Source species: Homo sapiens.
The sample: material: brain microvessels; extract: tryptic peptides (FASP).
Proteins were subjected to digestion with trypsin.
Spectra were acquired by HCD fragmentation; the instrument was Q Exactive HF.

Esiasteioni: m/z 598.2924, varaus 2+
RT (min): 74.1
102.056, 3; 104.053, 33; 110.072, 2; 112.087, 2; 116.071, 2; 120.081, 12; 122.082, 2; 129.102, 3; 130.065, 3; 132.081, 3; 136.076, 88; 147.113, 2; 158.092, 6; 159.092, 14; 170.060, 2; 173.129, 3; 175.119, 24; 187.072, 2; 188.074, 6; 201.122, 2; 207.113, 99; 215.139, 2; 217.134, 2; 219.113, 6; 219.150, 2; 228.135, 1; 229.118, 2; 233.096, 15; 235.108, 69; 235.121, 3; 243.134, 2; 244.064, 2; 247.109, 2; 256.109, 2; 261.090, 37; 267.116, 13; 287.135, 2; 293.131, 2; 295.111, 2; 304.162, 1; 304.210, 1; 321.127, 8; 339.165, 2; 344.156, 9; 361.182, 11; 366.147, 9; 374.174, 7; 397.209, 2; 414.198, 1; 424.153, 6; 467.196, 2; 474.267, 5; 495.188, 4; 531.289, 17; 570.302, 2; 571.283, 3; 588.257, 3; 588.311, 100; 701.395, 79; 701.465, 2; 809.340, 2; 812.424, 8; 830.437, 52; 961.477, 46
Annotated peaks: y1 at 175.119; y2 at 304.162; y3 at 361.182; y4 at 474.267; y5 at 531.289; y6 at 588.311; y7 at 701.395; y8 at 830.437; y9 at 961.477; b2 at 235.108; b3 at 366.147; b4 at 495.188; y1-NH3 at 158.092; y2-NH3 at 287.135; y3-NH3 at 344.156; y6-H2O at 570.302; y6-NH3 at 571.283; y8-H2O at 812.424; a2 at 207.113; a4 at 467.196; GE internal at 187.072; EL-CO internal at 215.139; LGG internal at 228.135; ME-CO internal at 233.096; EL internal at 243.134; ME internal at 261.090; YM-CO internal at 267.116; YM internal at 295.111; MEL internal at 374.174; YME internal at 424.153; immonium E at 102.056; immonium M at 104.053; immonium R-NH3 at 112.087; immonium Y at 136.076
Rank 1: AYMELGGLGER (confident)
Modified residues: none
Chemical formula: C51H82N14O17S
Monoisotopic mass: 1194.5703 Da
Explained intensity: 88%
Bonds covered: 9 of 10
Cleavage: one end was not made by the enzyme